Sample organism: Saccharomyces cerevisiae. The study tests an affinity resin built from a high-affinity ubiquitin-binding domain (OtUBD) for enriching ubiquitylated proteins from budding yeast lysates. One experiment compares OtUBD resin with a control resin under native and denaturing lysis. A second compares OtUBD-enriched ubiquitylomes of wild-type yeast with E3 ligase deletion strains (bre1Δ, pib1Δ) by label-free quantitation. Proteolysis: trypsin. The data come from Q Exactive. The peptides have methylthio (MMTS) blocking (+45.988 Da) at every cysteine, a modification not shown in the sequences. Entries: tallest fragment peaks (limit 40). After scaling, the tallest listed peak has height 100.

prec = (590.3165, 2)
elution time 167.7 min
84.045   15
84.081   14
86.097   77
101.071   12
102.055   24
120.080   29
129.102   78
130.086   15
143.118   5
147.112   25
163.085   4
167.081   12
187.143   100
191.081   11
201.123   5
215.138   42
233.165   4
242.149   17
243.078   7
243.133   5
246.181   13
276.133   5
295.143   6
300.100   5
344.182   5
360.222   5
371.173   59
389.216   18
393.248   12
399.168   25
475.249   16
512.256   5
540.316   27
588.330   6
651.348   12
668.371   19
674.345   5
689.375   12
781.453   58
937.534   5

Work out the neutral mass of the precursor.
The calculation (m/z − 1.00728) × 2 returns 1178.618 Da.

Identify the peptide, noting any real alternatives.
1. [Gln->pyro-Glu]-QMGVLQFFVK | 99%

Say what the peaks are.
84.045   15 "a1"
84.081   14 "K-NH3 immonium"
86.097   77 "L/I immonium"
101.071   12 "Q immonium"
102.055   24 "none"
120.080   29 "F immonium"
129.102   78 "y1-H2O"
130.086   15 "y1-NH3"
143.118   5 "none"
147.112   25 "y1"
163.085   4 "none"
167.081   12 "none"
187.143   100 "none"
191.081   11 "none"
201.123   5 "none"
215.138   42 "none"
233.165   4 "none"
242.149   17 "int LQ"
243.078   7 "b2"
243.133   5 "none"
246.181   13 "y2"
276.133   5 "int QF"
295.143   6 "int FF"
300.100   5 "b3"
344.182   5 "none"
360.222   5 "none"
371.173   59 "a4"
389.216   18 "int LQF"
393.248   12 "y3"
399.168   25 "b4"
475.249   16 "none"
512.256   5 "b5"
540.316   27 "y4"
588.330   6 "none"
651.348   12 "y5-NH3"
668.371   19 "y5"
674.345   5 "none"
689.375   12 "none"
781.453   58 "y6"
937.534   5 "none"

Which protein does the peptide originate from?
Nucleoporin NUP133 (NUP133, P36161), residues 471 to 480.

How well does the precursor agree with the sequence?
m/z (calc) = 590.3152; error = +2.2 ppm.